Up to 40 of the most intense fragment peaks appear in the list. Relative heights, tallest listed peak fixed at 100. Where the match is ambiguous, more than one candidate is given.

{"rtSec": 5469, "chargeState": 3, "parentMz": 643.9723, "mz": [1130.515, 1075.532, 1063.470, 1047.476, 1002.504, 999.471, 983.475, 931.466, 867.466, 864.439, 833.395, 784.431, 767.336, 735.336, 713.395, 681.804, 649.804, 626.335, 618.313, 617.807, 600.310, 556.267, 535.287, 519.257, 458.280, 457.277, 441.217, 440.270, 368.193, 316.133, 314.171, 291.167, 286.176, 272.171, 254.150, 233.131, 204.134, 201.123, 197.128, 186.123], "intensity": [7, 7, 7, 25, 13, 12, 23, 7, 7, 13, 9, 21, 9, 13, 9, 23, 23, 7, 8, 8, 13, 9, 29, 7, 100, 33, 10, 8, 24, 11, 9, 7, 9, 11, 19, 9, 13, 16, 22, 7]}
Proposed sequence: VTPVGNPAM(+15.99)PMHM(+15.99)PFGSK (uncertain); or VTPVGNPAM(+15.99)PM(+15.99)HMPFGSK (outside chance); or VTPVGNPAMPM(+15.99)HM(+15.99)PFGSK (outside chance)
The peaks do not settle the modification site.
Source protein: Peroxiredoxin family protein (CT0861, Q8KE31) | Neutral mass: 1928.895 Da
Fragment assignments (best match):
291.167	y3
535.287	y5
1047.476	y9
681.804	y12^2
767.336	y14^2
201.123	b2
983.475	y9-CH4SO
1130.515	y10-CH4SO
649.804	y12-CH4SO^2
735.336	y14-CH4SO^2

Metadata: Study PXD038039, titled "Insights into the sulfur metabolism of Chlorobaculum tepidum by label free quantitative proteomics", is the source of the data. The sample comes from Chlorobaculum tepidum TLS. Sample conditions: material: whole cell lysate; time: 40 hours post incubation. The proteins underwent trypsin digestion. Fragmentation method: HCD.